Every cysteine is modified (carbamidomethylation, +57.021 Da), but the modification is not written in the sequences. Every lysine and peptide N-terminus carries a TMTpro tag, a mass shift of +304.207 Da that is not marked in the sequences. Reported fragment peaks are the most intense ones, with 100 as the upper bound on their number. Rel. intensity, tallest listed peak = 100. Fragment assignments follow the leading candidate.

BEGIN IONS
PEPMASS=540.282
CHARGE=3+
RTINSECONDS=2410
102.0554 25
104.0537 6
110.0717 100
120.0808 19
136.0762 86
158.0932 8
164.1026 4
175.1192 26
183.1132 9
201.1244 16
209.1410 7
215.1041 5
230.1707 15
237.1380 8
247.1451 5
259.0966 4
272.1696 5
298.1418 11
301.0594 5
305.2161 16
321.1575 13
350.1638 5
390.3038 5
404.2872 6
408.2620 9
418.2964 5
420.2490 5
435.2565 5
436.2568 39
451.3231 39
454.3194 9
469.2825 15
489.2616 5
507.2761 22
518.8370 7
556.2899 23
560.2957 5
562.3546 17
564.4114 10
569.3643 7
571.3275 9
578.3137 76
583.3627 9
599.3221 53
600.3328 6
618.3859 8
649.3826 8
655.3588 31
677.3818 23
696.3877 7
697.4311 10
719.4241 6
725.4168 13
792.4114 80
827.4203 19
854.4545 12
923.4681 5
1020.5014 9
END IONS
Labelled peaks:
y1 175.1192
y4 556.2899
y5 655.3588
y6 792.4114
y7 923.4681
y8 1020.5014
b1 436.2568
b2 599.3221
b4 827.4203
y1-NH3 158.0932
y2-NH3 321.1575
a1 408.2620
a2 571.3275
internal VF 247.1451
immonium M 104.0537
immonium H 110.0717
immonium F 120.0808
immonium Y 136.0762
whole tag 305.2161
Assignment: MYPMHVFAYR 0.99
Mods: only the fixed ones | Bonds covered: 7 of 9 | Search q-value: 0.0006 | From protein: Peptidyl-glycine alpha-amidating monooxygenase (Pam, P97467) | Location: 230-239 | Species: Mus musculus | Precursor neutral mass: 1617.824 Da

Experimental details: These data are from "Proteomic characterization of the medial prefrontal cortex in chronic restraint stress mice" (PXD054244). Sample from Mus musculus. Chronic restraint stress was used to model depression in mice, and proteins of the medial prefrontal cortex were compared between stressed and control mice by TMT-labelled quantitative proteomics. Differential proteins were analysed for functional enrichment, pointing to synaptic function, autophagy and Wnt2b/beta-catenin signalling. Recorded for this sample: material: medial prefrontal cortex. Enzyme used for proteolysis: trypsin. Mass spectrometer: Orbitrap Fusion Lumos.